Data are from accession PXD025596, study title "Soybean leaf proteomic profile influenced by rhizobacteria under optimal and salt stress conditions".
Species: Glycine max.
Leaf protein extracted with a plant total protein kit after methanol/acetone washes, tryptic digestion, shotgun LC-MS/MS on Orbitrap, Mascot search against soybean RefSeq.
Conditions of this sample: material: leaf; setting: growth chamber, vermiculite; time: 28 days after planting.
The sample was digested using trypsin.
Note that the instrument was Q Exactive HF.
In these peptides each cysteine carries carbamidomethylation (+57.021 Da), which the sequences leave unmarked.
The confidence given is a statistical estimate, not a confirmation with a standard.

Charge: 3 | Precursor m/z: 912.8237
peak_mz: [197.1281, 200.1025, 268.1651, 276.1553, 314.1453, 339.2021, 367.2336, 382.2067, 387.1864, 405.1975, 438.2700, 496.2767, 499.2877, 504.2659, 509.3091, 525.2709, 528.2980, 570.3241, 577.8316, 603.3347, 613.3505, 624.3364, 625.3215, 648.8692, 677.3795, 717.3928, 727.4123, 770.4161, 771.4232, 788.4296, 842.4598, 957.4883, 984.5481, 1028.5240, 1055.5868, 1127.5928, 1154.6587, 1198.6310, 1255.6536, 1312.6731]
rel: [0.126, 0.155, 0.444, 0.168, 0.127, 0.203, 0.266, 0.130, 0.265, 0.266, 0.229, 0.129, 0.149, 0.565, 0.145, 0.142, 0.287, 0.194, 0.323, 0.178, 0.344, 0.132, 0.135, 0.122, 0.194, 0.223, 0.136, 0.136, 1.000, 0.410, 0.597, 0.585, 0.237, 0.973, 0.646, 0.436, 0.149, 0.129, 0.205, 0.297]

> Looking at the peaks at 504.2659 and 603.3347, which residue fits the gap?
That is a gap of 99.0688, so it matches valine (V) (residue mass 99.0684).

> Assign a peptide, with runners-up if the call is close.
LGVSAAAFAPVAVAAGAGGAVADAPAVVEEK
Confidence: very high
Also possible: none

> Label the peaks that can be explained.
internal PV = 197.1281, internal AAG = 200.1025, internal APV = 268.1651, y2 = 276.1553, b4-H2O = 339.2021, internal PVAV = 367.2336, y3-H2O = 387.1864, y3 = 405.1975, internal PVAVA = 438.2700, internal PAVVE = 496.2767, b6 = 499.2877, y4 = 504.2659, internal PVAVAA = 509.3091, b7 = 570.3241, y5 = 603.3347, internal PAVVEE = 625.3215, b8 = 717.3928, b9-H2O = 770.4161, y7 = 771.4232, b9 = 788.4296, y8 = 842.4598, y9 = 957.4883, b11 = 984.5481, y10 = 1028.5240, b12 = 1055.5868, y11 = 1127.5928, b13 = 1154.6587, y12 = 1198.6310, y13 = 1255.6536, y14 = 1312.6731

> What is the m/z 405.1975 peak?
You are looking at y3 at m/z 405.1975, which corresponds to the last 3 residues (EEK), charge 1+.

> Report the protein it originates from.
50S ribosomal protein L12, chloroplastic (LOC100779891, K7LNW5), residues 133 to 163.